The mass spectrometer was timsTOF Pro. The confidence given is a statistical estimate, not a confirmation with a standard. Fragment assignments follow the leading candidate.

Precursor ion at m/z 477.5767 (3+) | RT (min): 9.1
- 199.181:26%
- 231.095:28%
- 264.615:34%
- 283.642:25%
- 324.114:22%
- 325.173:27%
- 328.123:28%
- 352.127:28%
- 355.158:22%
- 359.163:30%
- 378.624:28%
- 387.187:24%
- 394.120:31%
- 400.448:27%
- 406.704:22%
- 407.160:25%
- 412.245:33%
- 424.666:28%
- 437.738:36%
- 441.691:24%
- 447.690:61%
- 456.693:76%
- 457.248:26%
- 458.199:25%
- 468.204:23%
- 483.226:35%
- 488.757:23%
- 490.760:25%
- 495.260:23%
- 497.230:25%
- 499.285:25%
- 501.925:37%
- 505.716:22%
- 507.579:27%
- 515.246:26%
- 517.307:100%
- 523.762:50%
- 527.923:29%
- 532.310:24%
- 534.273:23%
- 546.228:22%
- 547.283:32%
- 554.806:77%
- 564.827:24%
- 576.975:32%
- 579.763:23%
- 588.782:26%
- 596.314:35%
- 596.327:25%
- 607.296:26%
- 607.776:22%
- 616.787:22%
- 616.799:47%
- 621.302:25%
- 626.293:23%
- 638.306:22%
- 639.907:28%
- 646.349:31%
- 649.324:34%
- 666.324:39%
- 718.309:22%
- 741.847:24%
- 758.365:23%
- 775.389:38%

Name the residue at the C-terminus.
Residue: lysine (K).

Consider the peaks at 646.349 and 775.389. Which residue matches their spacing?
The gap amounts to 129.040; the matching residue is glutamate (E) at residue mass 129.043.

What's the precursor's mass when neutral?
1429.708 Da, calculated as (m/z − 1.00728) × 3.

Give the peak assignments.
517.307 [y4+], 646.349 [y5+], 775.389 [y6+], 437.738 [y7++], 523.762 [y9++], 616.787 [y11++], 666.324 [y12++], 758.365 [y6-NH3+], 515.246 [y9-NH3++], 579.763 [y10-NH3++], 607.776 [y11-H2O++], 638.306 [b7-H2O+], 387.187 [internal-EEK]

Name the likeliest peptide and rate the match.
VVGEGDVEEKQNK [0.99]

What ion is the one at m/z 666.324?
m/z 666.324 = y12++; the last 12 residues (VGEGDVEEKQNK), charge 2+.